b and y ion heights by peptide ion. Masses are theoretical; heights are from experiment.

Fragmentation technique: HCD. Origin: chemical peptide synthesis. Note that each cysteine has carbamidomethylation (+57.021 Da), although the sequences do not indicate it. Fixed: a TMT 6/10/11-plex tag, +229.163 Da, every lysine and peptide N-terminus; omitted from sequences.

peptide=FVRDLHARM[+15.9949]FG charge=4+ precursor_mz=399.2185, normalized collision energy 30
223.108: 30 [y2], 316.708: 60 [b3^2], 333.198: 90 [b6^3], 367.674: 40 [y6^2], 374.221: 999 [b4^2],
377.239: 70 [b1], 408.910: 200 [b8^3], 424.216: 30 [y7^2], 430.763: 240 [b5^2], 457.922: 50 [b9^3],
499.293: 90 [b6^2], 526.244: 20 [y4], 534.811: 30 [b7^2], 597.281: 80 [y5]

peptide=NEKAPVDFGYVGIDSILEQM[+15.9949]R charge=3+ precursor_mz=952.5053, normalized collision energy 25
175.119: 77 [y1], 450.213: 77 [y3], 451.279: 77 [b4^2], 549.340: 154 [b6^2], 579.255: 115 [y4],
606.853: 999 [b7^2], 680.387: 423 [b8^2], 692.340: 115 [y5], 708.898: 115 [b9^2], 790.430: 384 [b10^2],
839.964: 692 [b11^2], 868.475: 269 [b12^2], 892.456: 192 [y7], 925.017: 192 [b13^2], 982.530: 269 [b14^2],
1007.483: 154 [y8], 1082.588: 77 [b16^2], 1139.130: 154 [b17^2], 1177.588: 346 [y10], 1192.130: 38 [y19^2],
1203.651: 77 [b18^2], 1276.657: 115 [y11], 1496.741: 38 [y13], 1579.852: 77 [b10], 1643.810: 154 [y14]

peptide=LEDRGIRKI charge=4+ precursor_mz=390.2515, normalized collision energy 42
132.102: 91 [y1], 323.234: 121 [y3^2], 324.561: 212 [y6^3], 343.254: 999 [b1], 357.215: 61 [b7^3],
362.903: 151 [y7^3], 372.216: 333 [b4^2], 379.776: 61 [y4^2], 400.727: 272 [b5^2], 405.917: 182 [y8^3],
408.287: 394 [y5^2], 457.269: 121 [b6^2], 472.297: 515 [b2], 489.360: 303 [y2], 587.324: 363 [b3],
913.530: 30 [b6]

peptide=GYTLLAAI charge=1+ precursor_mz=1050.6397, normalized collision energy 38
203.139: 10 [y2], 287.192: 220 [b1], 450.255: 420 [b2], 551.303: 999 [b3], 664.387: 899 [b4],
777.471: 539 [b5], 848.508: 260 [b6], 919.545: 60 [b7]

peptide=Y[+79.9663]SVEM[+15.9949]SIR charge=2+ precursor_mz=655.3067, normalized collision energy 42
175.119: 999 [y1], 288.203: 280 [y2], 375.235: 270 [y3], 473.200: 280 [b1], 522.270: 30 [y4],
560.232: 300 [b2], 659.300: 529 [b3], 788.343: 609 [b4], 837.413: 30 [y7], 935.378: 40 [b5]

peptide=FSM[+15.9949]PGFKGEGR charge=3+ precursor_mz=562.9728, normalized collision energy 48
175.119: 470 [y1], 181.095: 40 [y3^2], 232.140: 999 [y2], 361.183: 50 [y3], 377.239: 539 [b1],
418.204: 220 [y4], 461.769: 60 [y6^2], 464.271: 789 [b2], 490.280: 60 [y7^2], 538.806: 340 [y8^2],
611.306: 90 [b3], 775.462: 40 [y5], 979.552: 50 [y7], 1076.605: 120 [y8], 1310.672: 100 [y10]

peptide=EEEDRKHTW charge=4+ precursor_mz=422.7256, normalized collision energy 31
205.097: 330 [y1], 306.145: 200 [y2], 359.213: 190 [b1], 415.900: 180 [b6^3], 444.717: 170 [b5^2],
461.586: 999 [b7^3], 488.255: 270 [b2], 495.268: 150 [b8^3], 600.820: 130 [y7^2], 617.298: 360 [b3],
732.325: 220 [b4]

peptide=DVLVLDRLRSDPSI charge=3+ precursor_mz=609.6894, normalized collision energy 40
132.102: 118 [y1], 219.134: 118 [y2], 316.187: 235 [y3], 345.197: 352 [b1], 444.266: 470 [b2],
472.270: 235 [y8^2], 520.819: 118 [b7^2], 557.350: 999 [b3], 655.411: 59 [b9^2], 656.418: 529 [b4],
698.927: 59 [b10^2], 741.936: 59 [y13^2], 756.441: 118 [b11^2], 769.502: 59 [b5], 884.529: 235 [b6]

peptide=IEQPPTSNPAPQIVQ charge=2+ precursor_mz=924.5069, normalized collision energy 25
147.076: 160 [y1], 246.145: 200 [y2], 343.254: 40 [b1], 359.229: 80 [y3], 472.297: 70 [b2],
487.287: 10 [y4], 584.340: 999 [y5], 600.355: 440 [b3], 655.377: 20 [y6], 697.408: 40 [b4],
752.430: 220 [y7], 866.473: 30 [y8], 895.509: 70 [b6], 982.541: 110 [b7], 1096.584: 480 [b8],
1193.636: 30 [b9], 1248.658: 70 [y12], 1264.673: 969 [b10], 1489.785: 30 [b12], 1602.869: 30 [b13]

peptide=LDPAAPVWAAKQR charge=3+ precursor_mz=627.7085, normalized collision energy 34
175.119: 40 [y1], 343.254: 40 [b1], 458.281: 220 [b2], 494.798: 20 [y6^2], 592.859: 80 [y8^2],
626.371: 30 [b4], 628.377: 999 [y9^2], 697.408: 90 [b5], 712.422: 280 [y11^2], 731.473: 10 [y4],
769.936: 30 [y12^2], 802.510: 20 [y5], 854.003: 20 [b12^2], 893.529: 20 [b7], 988.589: 20 [y6],
1184.710: 20 [y8]